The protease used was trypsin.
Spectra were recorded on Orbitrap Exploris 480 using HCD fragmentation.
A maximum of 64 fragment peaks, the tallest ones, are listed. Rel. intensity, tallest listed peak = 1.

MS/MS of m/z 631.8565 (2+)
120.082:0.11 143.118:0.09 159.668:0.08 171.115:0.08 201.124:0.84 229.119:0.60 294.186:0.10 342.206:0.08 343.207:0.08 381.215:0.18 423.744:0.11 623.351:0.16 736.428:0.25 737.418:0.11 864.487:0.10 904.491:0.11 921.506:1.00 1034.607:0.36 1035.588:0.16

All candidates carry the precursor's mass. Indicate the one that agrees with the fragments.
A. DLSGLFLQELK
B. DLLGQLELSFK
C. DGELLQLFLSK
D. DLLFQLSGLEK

(B)

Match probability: 99%
What each peak is: y2+ at 294.186, y3+ at 381.215, y5+ at 623.351, y6+ at 736.428, y7+ at 864.487, y8+ at 921.506, y9+ at 1034.607, b2+ at 229.119, b3+ at 342.206, y7-H2O++ at 423.744, y8-NH3+ at 904.491, a2+ at 201.124, internal LG-CO at 143.118, internal LG at 171.115, imm(F) at 120.082